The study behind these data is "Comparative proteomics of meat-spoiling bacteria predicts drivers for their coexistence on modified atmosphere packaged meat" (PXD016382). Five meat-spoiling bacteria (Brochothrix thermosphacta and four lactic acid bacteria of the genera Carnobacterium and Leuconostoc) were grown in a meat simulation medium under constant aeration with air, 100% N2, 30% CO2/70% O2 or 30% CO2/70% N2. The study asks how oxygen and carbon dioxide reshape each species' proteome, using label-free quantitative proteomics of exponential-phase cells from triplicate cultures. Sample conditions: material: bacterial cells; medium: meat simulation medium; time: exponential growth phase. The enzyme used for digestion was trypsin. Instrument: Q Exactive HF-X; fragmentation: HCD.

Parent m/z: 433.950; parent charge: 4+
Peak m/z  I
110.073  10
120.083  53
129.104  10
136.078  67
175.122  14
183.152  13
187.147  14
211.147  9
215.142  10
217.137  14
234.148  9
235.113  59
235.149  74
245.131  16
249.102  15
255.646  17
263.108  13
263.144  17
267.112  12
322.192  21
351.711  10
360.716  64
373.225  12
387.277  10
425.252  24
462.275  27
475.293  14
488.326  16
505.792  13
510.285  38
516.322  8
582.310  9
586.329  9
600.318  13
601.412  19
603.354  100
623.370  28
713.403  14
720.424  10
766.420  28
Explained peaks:
m/z 175.12: y1
m/z 322.19: y2
m/z 110.07: immonium H
m/z 120.08: immonium F
Peptide: LFDETHEHETGDFR
Estimated confidence: 0.60
Other candidates: n/a
Observed mass: 1731.771 Da